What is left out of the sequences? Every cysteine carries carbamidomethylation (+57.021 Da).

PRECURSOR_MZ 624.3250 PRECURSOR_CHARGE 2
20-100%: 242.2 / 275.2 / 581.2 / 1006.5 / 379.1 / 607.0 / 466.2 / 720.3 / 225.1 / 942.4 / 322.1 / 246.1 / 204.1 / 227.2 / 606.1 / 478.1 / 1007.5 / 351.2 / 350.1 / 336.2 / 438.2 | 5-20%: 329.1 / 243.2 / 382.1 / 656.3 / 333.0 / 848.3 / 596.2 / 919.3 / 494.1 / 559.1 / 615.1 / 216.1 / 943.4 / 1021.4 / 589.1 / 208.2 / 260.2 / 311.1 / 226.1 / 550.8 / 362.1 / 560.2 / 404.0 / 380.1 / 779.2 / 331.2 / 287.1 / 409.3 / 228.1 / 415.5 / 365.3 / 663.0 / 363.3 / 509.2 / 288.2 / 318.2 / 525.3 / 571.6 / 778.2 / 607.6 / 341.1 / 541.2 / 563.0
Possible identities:
1) LQSAQGNM(+15.99)AAIK [confident]
Modified residues: oxidation on M8
Precursor mass error: +1.2 ppm
Intensity explained: 28%
Bond coverage: 6 of 11
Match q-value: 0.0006
From protein: Uncharacterized protein YisT (yisT, O07939)
Measured neutral mass: 1246.635 Da
Stretches of unproven order: L1-Q2, G6-A9, I11-K12
Labelled peaks: b2-NH3+ at 225.1 | b2+ at 242.2 | y2+ at 260.2 | b3-H2O+ at 311.1 | b3+ at 329.1 | y3+ at 331.2 | b4-H2O+ at 382.1 | precursor-H2O++ at 615.1 | y7+ at 720.3 | y8+ at 848.3 | y9+ at 919.3 | y10+ at 1006.5 | y10+ isotope at 1007.5

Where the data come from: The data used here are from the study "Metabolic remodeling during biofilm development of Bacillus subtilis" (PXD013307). Origin (species): Bacillus subtilis subsp. subtilis NCIB 3610 = ATCC 6051 = DSM 10. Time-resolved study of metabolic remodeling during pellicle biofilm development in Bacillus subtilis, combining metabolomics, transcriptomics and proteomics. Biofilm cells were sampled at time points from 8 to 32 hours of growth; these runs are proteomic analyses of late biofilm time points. Sample conditions: strain: NCIB 3610; material: pellicle biofilm cells; time: 32 h. Enzymatic digestion was performed using trypsin. Peptides were fragmented with HCD. The fragment scans are low resolution (about ±0.5 m/z).